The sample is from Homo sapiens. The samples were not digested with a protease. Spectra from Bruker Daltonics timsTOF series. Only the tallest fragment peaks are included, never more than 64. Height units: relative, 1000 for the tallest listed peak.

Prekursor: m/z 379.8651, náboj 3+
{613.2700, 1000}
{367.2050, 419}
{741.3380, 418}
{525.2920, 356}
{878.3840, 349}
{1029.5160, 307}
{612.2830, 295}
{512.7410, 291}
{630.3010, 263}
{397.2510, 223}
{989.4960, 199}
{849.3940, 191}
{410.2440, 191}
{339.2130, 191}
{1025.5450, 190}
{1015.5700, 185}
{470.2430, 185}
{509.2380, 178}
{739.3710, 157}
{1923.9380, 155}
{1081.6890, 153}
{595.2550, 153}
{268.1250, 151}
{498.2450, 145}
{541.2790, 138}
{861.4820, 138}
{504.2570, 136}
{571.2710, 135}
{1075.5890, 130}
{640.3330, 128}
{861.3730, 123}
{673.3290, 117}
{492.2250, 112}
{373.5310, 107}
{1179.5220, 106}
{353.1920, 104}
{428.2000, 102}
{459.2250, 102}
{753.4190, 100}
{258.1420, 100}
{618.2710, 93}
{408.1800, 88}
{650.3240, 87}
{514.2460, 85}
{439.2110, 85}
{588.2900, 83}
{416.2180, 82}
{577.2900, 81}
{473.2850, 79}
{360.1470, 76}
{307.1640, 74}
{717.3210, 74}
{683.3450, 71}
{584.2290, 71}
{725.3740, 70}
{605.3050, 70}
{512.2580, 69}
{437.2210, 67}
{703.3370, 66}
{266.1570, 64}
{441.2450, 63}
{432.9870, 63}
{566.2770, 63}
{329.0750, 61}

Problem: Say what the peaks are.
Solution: 397.2510 y3 +HKL, 640.3330 y5 +DQ, 367.2050 b3 +[-17.0265]-QRV, 498.2450 b4 +M, 613.2700 b5 +D, 878.3840 b7 +QH, 595.2550 b5-H2O, 339.2130 a3, 470.2430 a4, 509.2380 DQHK internal

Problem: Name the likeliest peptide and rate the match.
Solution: [-17.0265]-QRVMDQHKL
Probability: 99%

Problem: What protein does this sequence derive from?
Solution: Ezrin (EZR, P15311), residues 155 to 163.

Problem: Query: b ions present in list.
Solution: b3, b4, b5 and b7.

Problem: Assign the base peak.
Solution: m/z 613.2700 is labelled b5, which refers to the first 5 residues (QRVMD), charge 1+.